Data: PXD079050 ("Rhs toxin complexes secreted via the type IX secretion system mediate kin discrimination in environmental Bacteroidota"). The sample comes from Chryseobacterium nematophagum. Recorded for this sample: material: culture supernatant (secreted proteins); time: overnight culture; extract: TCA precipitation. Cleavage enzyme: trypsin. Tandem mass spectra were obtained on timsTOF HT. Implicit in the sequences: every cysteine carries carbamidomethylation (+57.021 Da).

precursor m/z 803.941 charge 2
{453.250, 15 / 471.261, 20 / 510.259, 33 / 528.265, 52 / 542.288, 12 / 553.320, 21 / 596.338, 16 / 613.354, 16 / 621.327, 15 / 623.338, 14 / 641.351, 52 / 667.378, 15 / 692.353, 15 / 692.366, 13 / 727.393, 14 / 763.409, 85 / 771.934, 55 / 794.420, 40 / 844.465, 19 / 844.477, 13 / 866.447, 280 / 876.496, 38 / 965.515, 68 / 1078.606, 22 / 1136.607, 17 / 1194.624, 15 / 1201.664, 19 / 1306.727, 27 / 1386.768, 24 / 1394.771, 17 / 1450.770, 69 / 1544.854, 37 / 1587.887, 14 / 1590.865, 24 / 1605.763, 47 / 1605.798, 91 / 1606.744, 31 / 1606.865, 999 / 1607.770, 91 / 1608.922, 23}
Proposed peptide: GVGKEM[Oxidation]LIAAVEFAR 90%
Chemical formula: C71H119N19O21S | Calculated monoisotopic mass: 1605.8549 Da | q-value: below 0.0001 | Precursor neutral mass: 1605.867 Da | Stretches of unproven order: G1-V2, G3-E5, M6-L7, V11-R15
Peak annotations: b5-H2O = 453.250, b5 = 471.261, y5 = 621.327, b7-CH4SO = 667.378, y6 = 692.366, y7 = 763.409, p-CH4SO^2 = 771.934, b8 = 844.465, y8 = 876.496, y10 = 1136.607, y13-CH4SO = 1386.768, y13 = 1450.770, p = 1606.865